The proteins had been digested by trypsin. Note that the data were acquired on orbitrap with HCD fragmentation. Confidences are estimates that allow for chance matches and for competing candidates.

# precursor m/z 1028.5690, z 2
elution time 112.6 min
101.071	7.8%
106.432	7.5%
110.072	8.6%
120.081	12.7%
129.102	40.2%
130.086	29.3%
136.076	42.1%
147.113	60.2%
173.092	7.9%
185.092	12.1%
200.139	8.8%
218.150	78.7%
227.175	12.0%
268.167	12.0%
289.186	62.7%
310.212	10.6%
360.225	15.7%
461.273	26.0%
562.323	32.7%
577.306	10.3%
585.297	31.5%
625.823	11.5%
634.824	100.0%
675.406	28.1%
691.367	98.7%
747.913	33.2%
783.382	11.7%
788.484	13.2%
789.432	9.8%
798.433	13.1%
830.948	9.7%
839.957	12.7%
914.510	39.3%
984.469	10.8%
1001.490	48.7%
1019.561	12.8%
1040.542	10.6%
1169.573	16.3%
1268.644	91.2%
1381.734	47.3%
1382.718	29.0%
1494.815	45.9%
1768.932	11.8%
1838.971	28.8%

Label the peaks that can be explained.
y_1+ +K = 147.11, y_2+ +A = 218.15, y_3+ +A = 289.19, y_4+ +A = 360.23, y_5+ +T = 461.27, y_6+ +T = 562.32, y_7+ +L = 675.41, y_8+ +I = 788.48, y_18++ = 914.51, b_9+ = 1001.49, b_11+ +PA = 1169.57, b_11++ = 585.30, b_12+ +V = 1268.64, b_12++ = 634.82, b_13+ +I = 1381.73, b_13++ = 691.37, b_14+ +L = 1494.82, b_14++ = 747.91, b_15++ +T = 798.43, b_18+ +TAA = 1838.97, y_1-H2O+ = 129.10, y_1-NH3+ = 130.09, y_2-H2O+ = 200.14, b_9-NH3+ = 984.47, b_12-H2O++ = 625.82, b_15-H2O++ = 789.43, b_16-H2O++ = 839.96, precursor-H2O++ = 1019.56, internal TA = 173.09, internal IL = 227.18, internal PAV = 268.17

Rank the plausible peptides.
LDTALRDSEPAVILTTAAAK
P(correct): 99%
Not ruled out: nothing close

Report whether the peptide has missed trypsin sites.
Cleavage did not occur after R6; the total is 1.

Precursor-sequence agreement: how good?
Calculation gives m/z 1028.5679, hence an error of +1.1 ppm.

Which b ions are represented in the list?
b9, b11, b12, b13, b14, b15 and b18.